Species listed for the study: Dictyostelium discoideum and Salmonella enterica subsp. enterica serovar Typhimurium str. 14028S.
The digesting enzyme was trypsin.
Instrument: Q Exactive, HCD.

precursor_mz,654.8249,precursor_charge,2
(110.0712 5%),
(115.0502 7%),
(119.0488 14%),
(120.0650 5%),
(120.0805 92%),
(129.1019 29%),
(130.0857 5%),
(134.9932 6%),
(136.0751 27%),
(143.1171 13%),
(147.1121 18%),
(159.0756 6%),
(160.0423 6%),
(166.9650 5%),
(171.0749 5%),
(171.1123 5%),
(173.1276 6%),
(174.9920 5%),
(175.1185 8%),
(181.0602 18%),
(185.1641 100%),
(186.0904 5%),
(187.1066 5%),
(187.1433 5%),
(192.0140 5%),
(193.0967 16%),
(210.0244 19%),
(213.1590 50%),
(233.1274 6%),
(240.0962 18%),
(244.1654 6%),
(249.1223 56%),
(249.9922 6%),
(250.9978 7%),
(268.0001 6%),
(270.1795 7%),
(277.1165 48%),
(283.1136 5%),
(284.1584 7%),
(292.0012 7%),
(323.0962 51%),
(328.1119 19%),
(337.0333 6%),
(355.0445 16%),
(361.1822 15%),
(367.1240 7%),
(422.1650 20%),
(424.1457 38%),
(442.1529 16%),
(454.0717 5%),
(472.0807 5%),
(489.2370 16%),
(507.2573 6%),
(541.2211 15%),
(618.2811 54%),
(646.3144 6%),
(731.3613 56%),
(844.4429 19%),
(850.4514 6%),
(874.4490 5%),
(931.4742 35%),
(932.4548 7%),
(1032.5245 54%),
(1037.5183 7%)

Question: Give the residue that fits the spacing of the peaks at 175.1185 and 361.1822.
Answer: With a residue mass of 186.0641, glutamate (E) with carbamidomethylation matches the gap of 186.0637.

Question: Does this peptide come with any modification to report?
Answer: Yes. To report: carbamidomethylation on E9.

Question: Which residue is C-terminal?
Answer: R = arginine.

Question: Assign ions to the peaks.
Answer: y1+ +R at 175.1185; y2+ +E[Carbamidomethyl] at 361.1822; y3+ +Q at 489.2370; y4+ +E at 618.2811; y5+ +I at 731.3613; y6+ +L at 844.4429; y7+ +S at 931.4742; y8+ +T at 1032.5245; b2+ +FE at 277.1165; a2+ at 249.1223; parent-NH3++ at 646.3144; imm. F at 120.0805

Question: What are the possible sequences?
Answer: FETSLIEQE[Carbamidomethyl]R
Chance of being right: 0.90
Could also be: nothing close

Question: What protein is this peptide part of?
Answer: Mitochondrial-processing peptidase subunit beta (mppB, Q4W6B5, Dictyostelium discoideum), residues 144 to 153.